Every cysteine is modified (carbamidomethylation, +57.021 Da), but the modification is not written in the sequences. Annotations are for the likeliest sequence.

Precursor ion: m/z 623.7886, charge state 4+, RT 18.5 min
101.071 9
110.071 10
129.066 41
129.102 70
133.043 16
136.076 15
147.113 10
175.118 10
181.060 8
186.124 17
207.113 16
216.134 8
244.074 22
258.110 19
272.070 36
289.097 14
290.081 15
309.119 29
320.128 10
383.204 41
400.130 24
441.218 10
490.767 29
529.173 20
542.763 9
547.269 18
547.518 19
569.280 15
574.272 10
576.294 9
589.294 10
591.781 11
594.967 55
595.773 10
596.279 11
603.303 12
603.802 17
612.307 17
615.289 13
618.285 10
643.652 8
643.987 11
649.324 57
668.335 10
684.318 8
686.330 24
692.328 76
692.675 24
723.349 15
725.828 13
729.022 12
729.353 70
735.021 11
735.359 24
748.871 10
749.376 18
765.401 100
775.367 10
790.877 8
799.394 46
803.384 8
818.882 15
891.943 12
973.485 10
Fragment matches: 175.118 = y1; 441.218 = y3; 569.280 = y4; 668.335 = y5; 765.401 = y6; 383.204 = y6(2+); 490.767 = y8(2+); 612.307 = y10(2+); 692.328 = y11(2+); 748.871 = y12(2+); 799.394 = y13(2+); 891.943 = y15(2+); 594.967 = y15(3+); 973.485 = y16(2+); 649.324 = y16(3+); 735.021 = y18(3+); 290.081 = b2; 603.303 = y10-H2O(2+); 603.802 = y10-NH3(2+); 790.877 = y13-NH3(2+); 272.070 = b2-H2O; 400.130 = b3-H2O; 529.173 = b4-H2O; 186.124 = GK internal; 216.134 = SK internal; 258.110 = QE internal; 289.097 = CQ internal; 101.071 = imm. Q; 110.071 = imm. H; 133.043 = imm. C(cam); 136.076 = imm. Y; 735.359 = y18(3+) 13C; 749.376 = y12(2+) 13C
Proposed peptides:
  ECQEYGKTLCQDSKPVQHER, 99%
Mods: only the fixed ones
Formula: C102H162N32O37S2
Theoretical neutral mass: 2491.1220 Da
Share of listed intensity explained: 59%
Neutral mass: 2491.125 Da
Stretches of unproven order: E1-C2, Q3-E4, G6-K7, Q11-D12, S13-K14, H18-E19

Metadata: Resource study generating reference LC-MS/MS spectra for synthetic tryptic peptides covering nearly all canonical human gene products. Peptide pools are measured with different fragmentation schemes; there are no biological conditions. Conditions of this sample: run type: standard. These are HCD spectra. The peptides are synthetic standards.